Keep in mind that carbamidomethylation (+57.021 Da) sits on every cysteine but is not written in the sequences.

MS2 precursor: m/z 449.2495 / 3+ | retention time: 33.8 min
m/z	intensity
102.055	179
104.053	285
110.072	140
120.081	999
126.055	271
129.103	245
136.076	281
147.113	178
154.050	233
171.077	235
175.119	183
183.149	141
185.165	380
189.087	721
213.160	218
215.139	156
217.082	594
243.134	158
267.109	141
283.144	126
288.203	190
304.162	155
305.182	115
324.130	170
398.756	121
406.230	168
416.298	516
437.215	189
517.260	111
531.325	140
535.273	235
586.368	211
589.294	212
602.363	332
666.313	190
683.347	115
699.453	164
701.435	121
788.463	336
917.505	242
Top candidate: SEVLESVADIRK [99%]
PTMs: none
Chemical formula: C57H100N16O21
Calculated monoisotopic mass: 1344.7249 Da
Precursor mass error: +1.3 ppm
Peak assignments:
- 189.087: a2+
- 217.082: b2+
- 416.298: y3+
- 788.463: y7+
- 602.363: y5+
- 129.103: y1-H2O+
- 917.505: y8+
- 102.055: E immonium
- 147.113: y1+
- 531.325: y4+
- 701.435: y6+
Probable co-eluting peptide: EHGLVFMETSAK, 3+, precursor 450.22. Ions: b2+ 267.109, y3+ 305.182, b3+ 324.130, y4+ 406.230, b4+ 437.215, y5+ 535.273, y6+ 666.313, b6+ 683.347

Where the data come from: Digestion protease: trypsin. The data were collected using HCD fragmentation.